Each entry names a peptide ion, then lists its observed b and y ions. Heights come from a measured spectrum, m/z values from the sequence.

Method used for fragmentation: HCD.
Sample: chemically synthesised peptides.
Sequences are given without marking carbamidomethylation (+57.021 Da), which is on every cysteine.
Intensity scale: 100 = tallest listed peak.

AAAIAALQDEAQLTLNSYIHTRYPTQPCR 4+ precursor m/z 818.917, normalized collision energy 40
```text
143.081|65 b2+
175.119|82 y1+
214.119|100 b3+
327.203|42 b4+
398.240|26 b5+
432.202|18 y3+
658.320|21 y10++
758.361|22 y6+
796.394|16 y12++
839.910|19 y13++
896.931|21 y14++
921.425|16 y7+
953.473|22 y15++
954.489|20 b10+
1003.997|38 y16++
1060.539|36 y17++
1124.568|19 y18++
1160.087|20 y19++
1224.608|15 y20++
```

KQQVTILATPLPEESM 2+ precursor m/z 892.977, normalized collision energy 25
```text
150.058|3 y1+
237.090|4 y2+
257.161|1 b2+
366.133|4 y3+
385.219|1 b3+
441.774|1 b8++
484.288|7 b4+
492.298|1 b9++
495.176|1 y4+
540.824|1 b10++
585.336|4 b5+
592.228|100 y5+
597.366|1 b11++
645.893|2 b12++
698.420|19 b6+
705.312|3 y6+
710.414|2 b13++
774.935|4 b14++
802.365|41 y7+
811.504|16 b7+
818.451|4 b15++
882.541|24 b8+
903.413|21 y8+
974.450|5 y9+
983.588|37 b9+
1080.641|1 b10+
1087.534|7 y10+
1193.725|44 b11+
1200.618|1 y11+
1301.666|1 y12+
1419.821|1 b13+
```

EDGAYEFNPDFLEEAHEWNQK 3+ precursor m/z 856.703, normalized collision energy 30
```text
147.113|9 y1+
245.077|10 b2+
275.171|3 y2+
302.098|24 b3+
373.135|15 b4+
389.214|10 y3+
536.199|8 b5+
575.294|15 y4+
585.762|3 y9++
665.241|3 b6+
704.336|10 y5+
715.839|12 y11++
773.352|4 y12++
821.878|100 y13++
841.395|14 y6+
878.900|32 y14++
912.432|14 y7+
952.434|31 y15++
1016.955|21 y16++
1041.475|16 y8+
1090.448|3 b18++
1098.487|22 y17++
1162.516|3 y19++
1170.517|17 y9+
1283.601|15 y10+
1642.750|12 y13+
```

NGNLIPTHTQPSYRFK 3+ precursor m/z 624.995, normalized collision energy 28
```text
147.113|35 y1+
172.072|7 b2+
286.115|15 b3+
399.199|11 b4+
512.283|9 b5+
582.301|15 y9++
681.352|100 y11++
737.894|33 y12++
794.436|16 y13++
797.430|14 y6+
879.968|13 y15++
```

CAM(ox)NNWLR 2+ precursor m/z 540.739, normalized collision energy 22
```text
175.119|60 y1+
232.075|62 b2+
288.203|39 y2+
379.110|28 b3+
425.205|18 y6++
460.724|12 y7++
474.282|31 y3+
493.153|10 b4+
588.325|24 y4+
607.196|8 b5+
702.368|63 y5+
793.276|9 b6+
849.404|100 y6+
906.360|15 b7+
920.441|19 y7+
```

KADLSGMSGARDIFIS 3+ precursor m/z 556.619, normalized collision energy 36
```text
106.050|69 y1+
200.139|8 b2+
219.134|34 y2+
258.145|2 b5++
286.656|1 b6++
315.166|16 b3+
411.229|1 y7++
428.250|9 b4+
515.282|5 b5+
537.772|4 b11++
572.304|11 b6+
577.287|1 y11++
595.285|83 b12++
651.827|87 b13++
677.345|2 y13++
703.344|9 b7+
725.361|100 b14++
781.903|10 b15++
790.376|2 b8+
847.398|2 b9+
1189.563|2 b12+
```

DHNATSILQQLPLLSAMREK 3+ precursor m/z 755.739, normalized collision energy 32
```text
147.113|1 y1+
253.093|19 b2+
270.114|1 b5++
367.136|7 b3+
370.172|2 b7++
426.714|14 b8++
432.257|1 y3+
438.173|6 b4+
490.743|9 b9++
522.797|26 y9++
539.221|5 b5+
554.773|11 b10++
563.297|3 y4+
579.339|4 y10++
611.315|5 b11++
626.253|6 b6+
634.334|5 y5+
707.398|1 y12++
739.337|23 b7+
763.940|1 y13++
816.441|1 b15++
834.450|18 y7+
852.421|25 b8+
863.998|2 y15++
914.522|4 y16++
917.480|3 b17++
947.534|7 y8+
950.040|2 y17++
980.480|12 b9+
1007.062|6 y18++
1044.587|100 y9+
1108.538|15 b10+
1157.671|9 y10+
1221.622|7 b11+
1285.730|5 y11+
1413.788|2 y12+
```

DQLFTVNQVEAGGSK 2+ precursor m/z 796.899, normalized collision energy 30
```text
147.113|10 y1+
234.145|2 y2+
244.093|100 b2+
291.166|3 y3+
348.188|12 y4+
357.177|46 b3+
419.225|15 y5+
504.245|6 b4+
548.267|14 y6+
605.293|4 b5+
618.815|2 y12++
647.336|12 y7+
704.361|2 b6+
775.394|9 y8+
889.437|38 y9+
946.463|2 b8+
988.506|20 y10+
1089.553|38 y11+
1236.622|29 y12+
1349.706|9 y13+
```

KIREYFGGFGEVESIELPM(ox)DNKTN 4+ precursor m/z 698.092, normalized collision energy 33
```text
133.061|44 y1+
234.108|5 y2+
242.186|6 b2+
362.203|5 y3+
418.184|100 y7++
474.726|14 y8++
476.246|9 y4+
476.256|9 b8++
533.932|4 b14+++
549.790|10 b9++
578.301|8 b10++
591.273|8 y5+
642.822|62 b11++
652.335|4 b17+++
690.393|4 b5+
692.356|51 b12++
738.309|10 y6+
753.361|6 y13++
756.878|45 b13++
800.394|59 b14++
835.361|74 y7+
837.462|4 b6+
856.936|19 b15++
921.457|27 b16++
948.438|9 y17++
948.445|9 y8+
951.505|5 b8+
977.999|5 b17++
1077.488|4 y9+
1214.578|3 b21++
1284.637|7 b11+
```

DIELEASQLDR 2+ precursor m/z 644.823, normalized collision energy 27
```text
175.119|15 y1+
229.118|83 b2+
290.146|16 y2+
309.664|1 y5++
345.182|1 y6++
358.161|100 b3+
403.230|16 y3+
409.704|2 y7++
466.246|3 y8++
471.245|22 b4+
530.767|3 y9++
531.289|18 y4+
587.309|1 y10++
600.288|12 b5+
618.321|57 y5+
671.325|7 b6+
689.358|86 y6+
758.357|2 b7+
818.400|91 y7+
886.415|1 b8+
931.484|57 y8+
999.499|1 b9+
1060.527|42 y9+
```

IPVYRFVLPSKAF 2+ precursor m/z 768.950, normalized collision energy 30
```text
166.086|6 y1+
211.144|12 b2+
237.123|7 y2+
310.213|5 b3+
365.218|14 y3+
388.726|1 b6++
438.261|8 b7++
452.250|3 y4+
494.803|5 b8++
543.329|3 b9++
549.303|44 y5+
586.845|3 b10++
614.348|1 y10++
629.377|4 b5+
650.892|18 b11++
662.387|10 y6+
663.882|2 y11++
686.411|76 b12++
712.408|31 y12++
776.445|3 b6+
875.514|53 b7+
908.524|1 y8+
988.598|100 b8+
1064.625|2 y9+
1085.651|2 b9+
1172.683|19 b10+
1227.688|4 y10+
1300.778|5 b11+
1326.757|6 y11+
1423.810|3 y12+
```

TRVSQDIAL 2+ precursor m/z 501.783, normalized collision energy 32
```text
132.102|20 y1+
203.139|20 y2+
222.632|1 b4++
258.156|2 b2+
286.661|1 b5++
316.223|1 y3+
344.175|9 b6++
357.224|3 b3+
400.717|1 b7++
444.257|2 b4+
572.315|5 b5+
687.342|100 b6+
800.426|24 b7+
871.463|15 b8+
```

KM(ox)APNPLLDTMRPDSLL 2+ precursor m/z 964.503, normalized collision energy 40
```text
132.102|6 y1+
276.138|24 b2+
347.175|23 b3+
544.298|19 y5+
558.270|10 b5+
685.871|8 y12++
700.399|13 y6+
831.439|14 y7+
932.487|100 y8+
1047.514|57 y9+
1160.598|54 y10+
1273.682|13 y11+
1370.735|63 y12+
1581.830|16 y14+
```

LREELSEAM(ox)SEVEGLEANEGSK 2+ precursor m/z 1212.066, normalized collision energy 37
```text
147.113|39 y1+
234.145|45 y2+
291.166|90 y3+
420.209|64 y4+
528.278|51 b4+
534.252|58 y5+
605.289|100 y6+
641.362|16 b5+
734.332|37 y7+
857.436|56 b7+
904.437|28 y9+
928.473|38 b8+
1033.480|32 y10+
1075.509|16 b9+
1390.652|20 b12+
```